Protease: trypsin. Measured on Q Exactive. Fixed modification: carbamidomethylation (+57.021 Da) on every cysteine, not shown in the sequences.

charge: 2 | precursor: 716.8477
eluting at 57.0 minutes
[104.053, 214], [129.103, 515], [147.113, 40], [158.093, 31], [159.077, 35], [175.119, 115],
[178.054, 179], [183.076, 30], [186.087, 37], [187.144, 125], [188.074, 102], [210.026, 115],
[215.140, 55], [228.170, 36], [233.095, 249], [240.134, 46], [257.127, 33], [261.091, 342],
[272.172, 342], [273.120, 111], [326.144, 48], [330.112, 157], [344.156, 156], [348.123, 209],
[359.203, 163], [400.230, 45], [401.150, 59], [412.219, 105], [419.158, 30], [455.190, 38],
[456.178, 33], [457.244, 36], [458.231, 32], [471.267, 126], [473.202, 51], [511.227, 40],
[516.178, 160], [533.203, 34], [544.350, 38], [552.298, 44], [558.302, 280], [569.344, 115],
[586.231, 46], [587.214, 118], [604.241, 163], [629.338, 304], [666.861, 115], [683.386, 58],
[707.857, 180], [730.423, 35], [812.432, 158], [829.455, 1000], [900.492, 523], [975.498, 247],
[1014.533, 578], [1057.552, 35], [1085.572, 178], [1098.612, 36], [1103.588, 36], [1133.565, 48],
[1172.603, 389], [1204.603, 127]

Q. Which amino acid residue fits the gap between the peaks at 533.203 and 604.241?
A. The spacing comes out at 71.038. That corresponds to alanine (A), residue mass 71.037.

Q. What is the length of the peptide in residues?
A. A total of 14 residues.

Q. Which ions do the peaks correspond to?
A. y1+ (175.119); y2+ (272.172); y3+ (400.230); y4+ (471.267); y5+ (558.302); y6+ (629.338); y8+ (829.455); y9+ (900.492); y10+ (1014.533); y11+ (1085.572); y12+ (1172.603); b2+ (261.091); b3+ (348.123); b4+ (419.158); b5+ (533.203); b6+ (604.241); y1-NH3+ (158.093); y8-NH3+ (812.432); b3-H2O+ (330.112); b4-H2O+ (401.150); b5-NH3+ (516.178); b6-H2O+ (586.231); b6-NH3+ (587.214); a2+ (233.095); internal-SA (159.077); internal-AN (186.087); internal-ANA (257.127); internal-SAN (273.120); internal-SANA (344.156); imm. M (104.053)

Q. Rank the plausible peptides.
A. MESANAISASAQPR
Confidence in the match: secure, 99%

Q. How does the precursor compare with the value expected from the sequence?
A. Referenced to the computed m/z of 716.8461, the error is +2.2 ppm.

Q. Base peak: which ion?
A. At m/z 829.455 the ion is y8+, which denotes the last 8 residues (ISASAQPR), charge 1+.

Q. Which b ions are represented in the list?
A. b2, b3, b4, b5 and b6.

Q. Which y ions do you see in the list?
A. y1, y2, y3, y4, y5, y6, y8, y9, y10, y11 and y12.